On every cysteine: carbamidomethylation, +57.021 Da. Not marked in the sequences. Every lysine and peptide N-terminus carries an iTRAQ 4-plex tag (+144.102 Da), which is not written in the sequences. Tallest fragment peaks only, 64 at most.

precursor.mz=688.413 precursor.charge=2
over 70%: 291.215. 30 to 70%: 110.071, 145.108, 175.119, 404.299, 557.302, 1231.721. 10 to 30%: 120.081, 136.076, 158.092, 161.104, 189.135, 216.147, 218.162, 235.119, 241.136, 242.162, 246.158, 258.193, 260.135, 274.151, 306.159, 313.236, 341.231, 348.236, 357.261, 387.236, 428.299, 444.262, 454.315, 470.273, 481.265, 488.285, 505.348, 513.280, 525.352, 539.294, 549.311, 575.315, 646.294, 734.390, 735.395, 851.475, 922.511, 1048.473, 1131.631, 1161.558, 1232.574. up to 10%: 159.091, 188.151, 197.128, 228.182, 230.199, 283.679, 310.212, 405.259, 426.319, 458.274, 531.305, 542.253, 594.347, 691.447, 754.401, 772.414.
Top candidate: PVIACSVTIK [very strong]
Modifications: only the fixed ones
Calculated mass: 1374.8148 Da
Share of listed intensity explained: 32%
Backbone bonds with an ion: 9 of 9
Protein match: NHP2-like protein 1 (Snu13, Q9D0T1)
Protein's organism: Mus musculus
Measured neutral mass: 1374.811 Da
Order not fixed by the main ion series: none
Explained peaks:
intact tag	145.108
b1	242.162
y1	291.215
a2	313.236
b2	341.231
y2	404.299
a3	426.319
b3	454.315
y3	505.348
b4	525.352
y5	691.447
b6-H2O	754.401
b6	772.414
y6	851.475
y7	922.511

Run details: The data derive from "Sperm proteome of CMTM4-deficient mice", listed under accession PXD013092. The origin of the sample is Mus musculus. Proteins were proteolysed with trypsin. Measurements were performed with Q Exactive as the instrument.